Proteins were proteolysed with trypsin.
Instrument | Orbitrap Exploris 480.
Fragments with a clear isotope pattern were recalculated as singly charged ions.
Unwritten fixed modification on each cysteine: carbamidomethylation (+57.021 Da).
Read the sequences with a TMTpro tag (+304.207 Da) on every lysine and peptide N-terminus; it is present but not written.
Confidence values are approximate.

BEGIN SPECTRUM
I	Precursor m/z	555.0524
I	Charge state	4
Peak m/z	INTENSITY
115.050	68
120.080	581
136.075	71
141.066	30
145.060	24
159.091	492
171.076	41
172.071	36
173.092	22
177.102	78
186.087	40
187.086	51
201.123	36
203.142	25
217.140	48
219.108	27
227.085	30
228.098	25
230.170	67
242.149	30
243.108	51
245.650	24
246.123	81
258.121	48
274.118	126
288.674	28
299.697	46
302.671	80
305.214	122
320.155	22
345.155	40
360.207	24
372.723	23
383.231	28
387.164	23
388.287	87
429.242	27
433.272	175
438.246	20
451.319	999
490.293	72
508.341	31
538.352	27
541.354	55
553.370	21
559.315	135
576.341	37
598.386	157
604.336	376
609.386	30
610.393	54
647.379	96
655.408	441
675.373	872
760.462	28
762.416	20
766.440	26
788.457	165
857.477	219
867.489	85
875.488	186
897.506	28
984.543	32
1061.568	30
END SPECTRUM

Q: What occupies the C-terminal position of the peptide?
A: Residue: lysine (K).

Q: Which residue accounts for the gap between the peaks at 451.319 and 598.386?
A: The gap comes to 147.067. The residue that fits is phenylalanine (F), residue mass 147.068.

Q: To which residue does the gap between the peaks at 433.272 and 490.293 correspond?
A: The interval measures 57.021 and matches glycine (G), residue mass 57.021.

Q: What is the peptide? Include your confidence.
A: QGNALSWATSGGQGFK
Assignment confidence: firm, 99%

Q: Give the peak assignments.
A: 451.319: y1, 675.373: b4, 120.080: imm. F, 159.091: imm. W, 655.408: y3, 604.336: b3, 857.477: b6-H2O, 875.488: b6, 433.272: b1, 788.457: b5, 598.386: y2, 274.118: SW internal, 305.214: whole tag, 647.379: a4, 246.123: SW-CO internal, 490.293: b2, 115.050: GG internal, 243.108: GNA internal, 258.121: WA internal, 299.697: y2^2, 186.087: NA internal, 345.155: SWA internal, 576.341: a3, 201.123: LS internal, 172.071: GN internal, 984.543: y7, 1061.568: b7, 760.462: a5, 897.506: y6, 766.440: y4-NH3, 145.060: SG internal, 173.092: AT internal